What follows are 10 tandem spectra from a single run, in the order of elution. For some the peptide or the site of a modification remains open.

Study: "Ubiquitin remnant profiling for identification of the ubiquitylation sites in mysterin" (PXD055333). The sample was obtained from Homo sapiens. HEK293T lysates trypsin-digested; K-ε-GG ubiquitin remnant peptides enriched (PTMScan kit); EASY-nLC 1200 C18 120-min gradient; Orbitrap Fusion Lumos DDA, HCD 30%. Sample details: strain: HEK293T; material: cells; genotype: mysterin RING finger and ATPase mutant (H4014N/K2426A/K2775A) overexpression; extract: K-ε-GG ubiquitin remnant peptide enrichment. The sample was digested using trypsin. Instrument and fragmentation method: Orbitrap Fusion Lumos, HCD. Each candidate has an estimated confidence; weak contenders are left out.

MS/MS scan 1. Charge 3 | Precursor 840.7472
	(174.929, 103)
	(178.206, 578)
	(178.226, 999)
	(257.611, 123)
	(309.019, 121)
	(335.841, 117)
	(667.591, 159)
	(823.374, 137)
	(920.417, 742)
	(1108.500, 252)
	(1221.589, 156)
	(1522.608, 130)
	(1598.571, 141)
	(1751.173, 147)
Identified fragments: y8 = 823.374 | y9 +P = 920.417 | y11 +ST = 1108.500 | y12 +L = 1221.589
Interpretation: ENAGAAEK[+114.0429]SITILSTPEGTSAAC[+57.0215]K
Estimated probability: 0.60

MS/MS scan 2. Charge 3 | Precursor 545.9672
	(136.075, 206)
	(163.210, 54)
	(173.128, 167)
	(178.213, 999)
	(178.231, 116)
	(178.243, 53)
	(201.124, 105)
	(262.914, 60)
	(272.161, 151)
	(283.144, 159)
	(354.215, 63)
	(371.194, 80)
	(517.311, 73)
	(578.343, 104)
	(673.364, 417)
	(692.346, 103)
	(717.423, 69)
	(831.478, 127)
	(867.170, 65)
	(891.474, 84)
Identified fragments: y3 +K[+114.0429]QK = 517.311 | y5 +TV = 717.423 | y6 +N = 831.478 | b6 = 692.346 | a2 = 283.144 | imm Y = 136.075
Interpretation: YFGPNLLNTVK[+114.0429]QK
Estimated probability: 0.80
Other candidates: YFGPNLLNTVKQK[+114.0429] (confidence 0.05)
Localization is not certain.
Protein match: DNA-directed RNA polymerase II subunit RPB7 (POLR2G, P62487)
Organism: Homo sapiens

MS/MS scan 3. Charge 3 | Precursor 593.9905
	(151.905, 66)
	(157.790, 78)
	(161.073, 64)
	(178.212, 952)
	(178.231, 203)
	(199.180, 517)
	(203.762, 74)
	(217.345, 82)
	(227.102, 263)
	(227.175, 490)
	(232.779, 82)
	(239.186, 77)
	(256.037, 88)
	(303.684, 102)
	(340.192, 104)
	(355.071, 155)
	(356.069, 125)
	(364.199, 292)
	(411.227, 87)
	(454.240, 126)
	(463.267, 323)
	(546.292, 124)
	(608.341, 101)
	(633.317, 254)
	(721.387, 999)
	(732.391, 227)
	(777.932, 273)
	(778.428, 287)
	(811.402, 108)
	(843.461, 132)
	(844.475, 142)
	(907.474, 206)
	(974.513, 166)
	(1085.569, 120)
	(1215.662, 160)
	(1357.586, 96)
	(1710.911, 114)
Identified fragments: y8 = 907.474 | y8^2 = 454.240 | b3 +[+42.0106]-ALH = 364.199 | b4 +V = 463.267
Interpretation: [+42.0106]-ALHVPK[+114.0429]APGFAQM[+15.9949]LK
Estimated probability: 0.60

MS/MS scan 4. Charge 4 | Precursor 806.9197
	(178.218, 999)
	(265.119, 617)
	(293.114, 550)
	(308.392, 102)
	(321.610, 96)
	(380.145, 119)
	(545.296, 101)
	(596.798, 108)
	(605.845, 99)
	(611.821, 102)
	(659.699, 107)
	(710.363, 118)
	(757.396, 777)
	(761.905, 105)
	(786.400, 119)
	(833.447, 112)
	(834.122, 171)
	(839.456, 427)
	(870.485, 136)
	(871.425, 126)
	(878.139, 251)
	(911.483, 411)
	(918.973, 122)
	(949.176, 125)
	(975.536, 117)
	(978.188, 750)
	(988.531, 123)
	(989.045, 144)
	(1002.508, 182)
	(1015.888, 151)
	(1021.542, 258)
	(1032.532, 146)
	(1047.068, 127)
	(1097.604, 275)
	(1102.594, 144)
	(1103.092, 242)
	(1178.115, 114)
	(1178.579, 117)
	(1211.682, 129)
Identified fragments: y6 = 757.396 | y7 +I = 870.485 | y9 +NL = 1097.604 | y10^2 +I = 605.845 | y16^2 = 988.531 | y18^2 +LD = 1102.594 | y21^3 +PSK = 839.456 | y23^3 +TD = 911.483 | y24^3 +L = 949.176 | y25^3 +S = 978.188 | b2 +YE = 293.114 | b3 +S = 380.145 | a2 = 265.119 | y18^2+i = 1103.092
Interpretation: YESLTDPSKLDSGK[+114.0429]ELHINLIPNKQDR
Estimated probability: 0.85
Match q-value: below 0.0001
Protein match: Heat shock protein HSP 90-alpha (HSP90AA1, P07900)
Organism: Homo sapiens

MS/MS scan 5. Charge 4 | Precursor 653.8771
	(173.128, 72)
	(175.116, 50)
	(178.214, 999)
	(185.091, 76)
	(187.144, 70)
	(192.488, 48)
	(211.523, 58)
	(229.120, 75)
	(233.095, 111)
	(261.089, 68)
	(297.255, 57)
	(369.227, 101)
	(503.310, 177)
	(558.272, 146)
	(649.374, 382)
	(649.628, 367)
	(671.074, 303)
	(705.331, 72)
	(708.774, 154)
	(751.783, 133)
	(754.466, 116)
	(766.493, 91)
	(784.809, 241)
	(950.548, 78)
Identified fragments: y1 +R = 175.116 | y3 +PP = 369.227 | y7 = 766.493 | y13^2 = 754.466 | y13^3 = 503.310 | y17^3 = 671.074 | y18^3 +L = 708.774 | y19^3 +E = 751.783 | y20^3 +V = 784.809 | b2 +EM = 261.089 | a2 = 233.095 | p-H2O^4 = 649.374 | p-NH3^4 = 649.628 | internal-VE = 229.120
Interpretation: EMVELPLRHPALFK[+114.0429]AIGVKPPR
Estimated probability: 0.85
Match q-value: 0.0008
Protein match: Transitional endoplasmic reticulum ATPase (VCP, P55072)
Organism: Homo sapiens

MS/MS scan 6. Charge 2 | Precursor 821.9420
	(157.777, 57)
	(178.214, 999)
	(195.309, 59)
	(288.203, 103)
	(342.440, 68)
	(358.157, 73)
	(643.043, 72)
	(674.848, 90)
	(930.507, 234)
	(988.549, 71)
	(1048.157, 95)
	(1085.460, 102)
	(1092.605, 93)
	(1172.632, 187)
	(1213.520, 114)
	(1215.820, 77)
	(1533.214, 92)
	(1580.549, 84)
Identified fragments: y8 = 930.507 | y9 +K[+114.0429] = 1172.632 | b3 +DEL = 358.157
Interpretation: DELLK[+114.0429]DLQQSIAR
Estimated probability: 0.90
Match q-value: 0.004
Protein match: Programmed cell death 6-interacting protein (PDCD6IP, Q8WUM4)
Organism: Homo sapiens

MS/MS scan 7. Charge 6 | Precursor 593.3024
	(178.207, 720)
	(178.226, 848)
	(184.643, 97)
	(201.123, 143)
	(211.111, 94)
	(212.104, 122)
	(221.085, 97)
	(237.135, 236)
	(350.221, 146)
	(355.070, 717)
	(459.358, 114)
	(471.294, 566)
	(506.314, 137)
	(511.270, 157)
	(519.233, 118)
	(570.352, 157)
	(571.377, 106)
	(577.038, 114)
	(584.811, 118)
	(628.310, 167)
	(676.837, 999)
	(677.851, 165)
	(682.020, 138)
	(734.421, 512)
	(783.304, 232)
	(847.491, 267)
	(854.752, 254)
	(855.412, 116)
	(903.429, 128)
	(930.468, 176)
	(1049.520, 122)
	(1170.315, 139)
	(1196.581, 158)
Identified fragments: y4 = 471.294 | y5 +V = 570.352 | y8 +NMD = 930.468 | y11^2 +STH = 628.310 | y12^2 +P = 676.837 | y22^3 = 903.429 | b2 +VH = 237.135 | b3 +L = 350.221 | b5 +VG = 506.314 | b7 +ID = 734.421 | b8 +I = 847.491 | y9-H2O = 1049.520 | internal-PN = 212.104
Interpretation: VHLVGIDIFTGK[+114.0429]KYEDIC[+57.0215]PSTHNMDVPNIK
Estimated probability: 0.45
Other candidates: VHLVGIDIFTGKK[+114.0429]YEDIC[+57.0215]PSTHNMDVPNIK (confidence 0.45)
Localization is not certain.

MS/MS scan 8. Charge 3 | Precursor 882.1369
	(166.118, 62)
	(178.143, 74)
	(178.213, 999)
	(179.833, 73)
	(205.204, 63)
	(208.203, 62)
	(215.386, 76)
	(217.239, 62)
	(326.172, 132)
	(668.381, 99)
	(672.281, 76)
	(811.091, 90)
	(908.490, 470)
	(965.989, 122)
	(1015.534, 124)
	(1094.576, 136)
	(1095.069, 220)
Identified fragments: y14^2 = 908.490 | y15^2 +D = 965.989 | y16^2 +V = 1015.534 | y18^2 +GT = 1094.576 | b3-H2O = 326.172 | y18^2+i = 1095.069
Interpretation: LTELGTVDPK[+114.0429]NKYQELINDIAR
Estimated probability: 0.40
Other candidates: LTELGTVDPKNK[+114.0429]YQELINDIAR (confidence 0.15)
Localization is not certain.

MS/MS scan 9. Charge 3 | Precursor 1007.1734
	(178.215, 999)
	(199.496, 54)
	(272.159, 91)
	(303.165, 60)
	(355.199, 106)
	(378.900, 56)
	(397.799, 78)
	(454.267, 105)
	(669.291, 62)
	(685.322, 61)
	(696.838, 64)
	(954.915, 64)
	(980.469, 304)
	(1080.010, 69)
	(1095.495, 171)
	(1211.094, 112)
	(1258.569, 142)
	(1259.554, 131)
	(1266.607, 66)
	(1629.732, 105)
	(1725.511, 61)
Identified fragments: y5 = 669.291 | y8 +PTI = 980.469 | y9 +D = 1095.495 | y10 +Y = 1258.569 | y12 +EK[+114.0429] = 1629.732 | b3 +SAL = 272.159 | b4-H2O = 355.199 | b5-H2O = 454.267
Interpretation: SALTVQFVQGIFVEK[+114.0429]YDPTIEDSYR
Estimated probability: 0.90
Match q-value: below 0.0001

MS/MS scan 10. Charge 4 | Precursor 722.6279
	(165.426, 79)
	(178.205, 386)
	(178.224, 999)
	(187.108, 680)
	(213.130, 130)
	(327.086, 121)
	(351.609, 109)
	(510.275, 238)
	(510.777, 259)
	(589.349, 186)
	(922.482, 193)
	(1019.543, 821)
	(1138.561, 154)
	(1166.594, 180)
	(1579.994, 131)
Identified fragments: y5 = 589.349 | y8 +GFE = 922.482 | y9 +P = 1019.543 | y9^2 = 510.275 | y10 +F = 1166.594 | b10 = 1138.561 | a2 = 187.108 | y9^2+i = 510.777
Interpretation: DVPLHALYDNVEK[+114.0429]LFPGFEIETVK
Estimated probability: 0.60